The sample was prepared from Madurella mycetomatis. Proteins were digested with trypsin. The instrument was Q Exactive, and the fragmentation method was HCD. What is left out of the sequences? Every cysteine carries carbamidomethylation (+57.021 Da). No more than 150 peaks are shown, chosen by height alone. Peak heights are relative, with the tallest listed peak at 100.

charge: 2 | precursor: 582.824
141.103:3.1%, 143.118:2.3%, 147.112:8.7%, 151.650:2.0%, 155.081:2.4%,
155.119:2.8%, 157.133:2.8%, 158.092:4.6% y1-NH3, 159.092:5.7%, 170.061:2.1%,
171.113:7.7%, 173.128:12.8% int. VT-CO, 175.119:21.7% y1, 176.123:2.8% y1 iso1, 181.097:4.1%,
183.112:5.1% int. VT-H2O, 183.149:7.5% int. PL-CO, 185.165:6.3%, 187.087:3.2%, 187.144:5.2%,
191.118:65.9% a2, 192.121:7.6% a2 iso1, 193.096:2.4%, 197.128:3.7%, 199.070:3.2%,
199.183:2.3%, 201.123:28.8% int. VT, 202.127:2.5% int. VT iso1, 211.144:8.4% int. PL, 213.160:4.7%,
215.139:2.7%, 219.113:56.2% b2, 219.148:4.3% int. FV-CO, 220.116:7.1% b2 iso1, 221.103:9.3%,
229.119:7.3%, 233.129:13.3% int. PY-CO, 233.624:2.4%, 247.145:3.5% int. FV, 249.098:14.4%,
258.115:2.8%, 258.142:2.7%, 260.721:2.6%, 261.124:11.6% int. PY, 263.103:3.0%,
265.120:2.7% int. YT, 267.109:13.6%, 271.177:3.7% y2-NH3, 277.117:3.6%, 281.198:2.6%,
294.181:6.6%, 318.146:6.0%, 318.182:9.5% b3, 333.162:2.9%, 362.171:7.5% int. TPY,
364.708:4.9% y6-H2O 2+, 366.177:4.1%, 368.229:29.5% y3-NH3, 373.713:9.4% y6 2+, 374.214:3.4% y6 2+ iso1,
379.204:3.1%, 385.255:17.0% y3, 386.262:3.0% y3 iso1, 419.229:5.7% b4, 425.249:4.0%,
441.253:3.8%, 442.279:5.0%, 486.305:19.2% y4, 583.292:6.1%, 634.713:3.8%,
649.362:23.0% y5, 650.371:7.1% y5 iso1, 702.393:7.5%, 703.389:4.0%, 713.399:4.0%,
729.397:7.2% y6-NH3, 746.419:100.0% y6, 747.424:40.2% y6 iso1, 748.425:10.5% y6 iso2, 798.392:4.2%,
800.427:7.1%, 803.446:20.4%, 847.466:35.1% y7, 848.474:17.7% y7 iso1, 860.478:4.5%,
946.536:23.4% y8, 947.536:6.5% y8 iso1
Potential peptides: {"AFVTPYTPLR": "confident"}
PTMs: none
Explained intensity: 73%
Bond coverage: 7 of 9
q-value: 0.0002
Precursor neutral mass: 1163.633 Da
Specificity: one end was not made by the enzyme